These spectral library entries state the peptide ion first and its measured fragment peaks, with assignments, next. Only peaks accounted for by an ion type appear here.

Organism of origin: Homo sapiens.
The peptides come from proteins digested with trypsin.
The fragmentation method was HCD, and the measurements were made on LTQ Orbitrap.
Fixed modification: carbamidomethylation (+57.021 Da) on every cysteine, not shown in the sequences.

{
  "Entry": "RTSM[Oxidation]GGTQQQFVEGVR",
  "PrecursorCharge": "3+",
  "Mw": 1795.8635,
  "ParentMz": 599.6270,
  "ms2": [[120.081, 13, "Imm-F"], [175.119, 24, "y1"], [331.209, 28, "y3"], [345.154, 19, "b7-H2O++"], [354.165, 13, "b7++"], [409.179, 17, "b8-H2O++"], [460.257, 38, "y4"], [472.753, 13, "y8-H2O++"], [492.223, 15, "b4"], [559.322, 59, "y5"], [606.273, 20, "b6"], [706.392, 100, "y6"], [834.452, 41, "y7"], [962.507, 31, "y8"]]
}
Assignment confidence: 99%

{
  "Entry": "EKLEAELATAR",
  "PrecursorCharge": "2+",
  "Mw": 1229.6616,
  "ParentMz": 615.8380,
  "ms2": [[175.119, 41, "y1"], [240.134, 66, "b2-H2O"], [371.230, 29, "b3"], [606.833, 44, "parent-H2O++"], [660.366, 27, "y6"], [731.406, 78, "y7"], [860.448, 100, "y8"], [973.536, 98, "y9"]]
}
Assignment confidence: 98%